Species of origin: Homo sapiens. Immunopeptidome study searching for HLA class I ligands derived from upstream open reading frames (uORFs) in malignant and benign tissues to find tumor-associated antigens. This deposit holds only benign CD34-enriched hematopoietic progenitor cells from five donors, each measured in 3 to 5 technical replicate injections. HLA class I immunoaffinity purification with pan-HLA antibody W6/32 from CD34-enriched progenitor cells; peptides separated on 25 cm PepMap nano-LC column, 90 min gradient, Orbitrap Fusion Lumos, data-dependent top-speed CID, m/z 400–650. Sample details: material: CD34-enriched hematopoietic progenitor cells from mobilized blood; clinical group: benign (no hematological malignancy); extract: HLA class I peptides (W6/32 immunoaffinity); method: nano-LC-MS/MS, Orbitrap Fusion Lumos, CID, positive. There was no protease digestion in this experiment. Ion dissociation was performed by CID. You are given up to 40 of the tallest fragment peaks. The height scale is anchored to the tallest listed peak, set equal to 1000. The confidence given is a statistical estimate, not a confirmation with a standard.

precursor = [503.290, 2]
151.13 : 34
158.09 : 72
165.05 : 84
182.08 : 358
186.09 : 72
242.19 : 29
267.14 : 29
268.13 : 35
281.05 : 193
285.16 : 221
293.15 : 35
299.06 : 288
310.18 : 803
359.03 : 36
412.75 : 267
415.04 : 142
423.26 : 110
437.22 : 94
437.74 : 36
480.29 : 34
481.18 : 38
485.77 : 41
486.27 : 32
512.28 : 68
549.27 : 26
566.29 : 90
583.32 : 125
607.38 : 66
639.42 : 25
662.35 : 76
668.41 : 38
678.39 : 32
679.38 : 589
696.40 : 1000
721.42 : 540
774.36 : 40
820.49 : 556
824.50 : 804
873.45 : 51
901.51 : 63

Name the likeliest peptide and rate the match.
  NAVNLAIKY: 99%

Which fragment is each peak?
696.40 is b_7, 824.50 is b_8, 310.18 is y_2, 679.38 is b_7-NH3, 820.49 is y_7, 721.42 is y_6, 182.08 is y_1, 412.75 is b_8 2+, 285.16 is b_3, 583.32 is b_6, 423.26 is y_3, 566.29 is b_6-NH3, 158.09 is a_2, 186.09 is b_2, 512.28 is b_5, 607.38 is y_5, 668.41 is a_7, 268.13 is b_3-NH3, 293.15 is y_2-NH3, 678.39 is b_7-H2O, 267.14 is b_3-H2O, 242.19 is int. IK

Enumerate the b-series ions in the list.
b2, b3, b5, b6, b7 and b8.

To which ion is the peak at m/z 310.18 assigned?
That's y_2 at m/z 310.18, in other words the last 2 residues (KY), charge 1+.

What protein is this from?
WD repeat and HMG-box DNA-binding protein 1 (WDHD1, O75717), residues 791 to 799.

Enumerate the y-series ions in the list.
y1, y2, y3, y5, y6 and y7.